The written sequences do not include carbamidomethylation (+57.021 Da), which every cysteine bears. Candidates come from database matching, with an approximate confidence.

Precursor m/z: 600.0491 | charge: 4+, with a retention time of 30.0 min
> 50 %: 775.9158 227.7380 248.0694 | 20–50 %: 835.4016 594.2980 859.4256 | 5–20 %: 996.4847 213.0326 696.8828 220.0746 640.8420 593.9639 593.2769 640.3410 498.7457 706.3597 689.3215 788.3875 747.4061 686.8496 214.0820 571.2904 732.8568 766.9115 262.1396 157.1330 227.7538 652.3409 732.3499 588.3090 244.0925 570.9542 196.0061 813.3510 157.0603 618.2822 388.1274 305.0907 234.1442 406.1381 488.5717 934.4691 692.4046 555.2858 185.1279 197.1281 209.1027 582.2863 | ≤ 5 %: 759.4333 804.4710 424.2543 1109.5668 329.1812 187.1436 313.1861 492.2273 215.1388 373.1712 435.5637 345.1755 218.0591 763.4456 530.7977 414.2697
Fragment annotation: y(2) +SK 234.1442; y(4) +EE 492.2273; y(5) +T 593.2769; y(6) +I 706.3597; y(7) +E 835.4016; y(8) +V 934.4691; b(2) +LA 185.1279; b(3) +Q 313.1861; b(7) 804.4710; b(9) 2+ +QQ 530.7977; b(10) 2+ +D 588.3090; b(11) 2+ +Q 652.3409; b(12) 2+ +C 732.3499; y(3)-H2O 345.1755; a(2) 157.1330; b(12) 2+ 13C 732.8568
Match: LAQIHIQQQDQCVEITEESK - secure
PTMs: only the fixed ones
Elemental formula: C100H165N29O37S
Bond coverage: 12 of 19

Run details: Protease for the digest: trypsin. MS/MS fragmentation: HCD.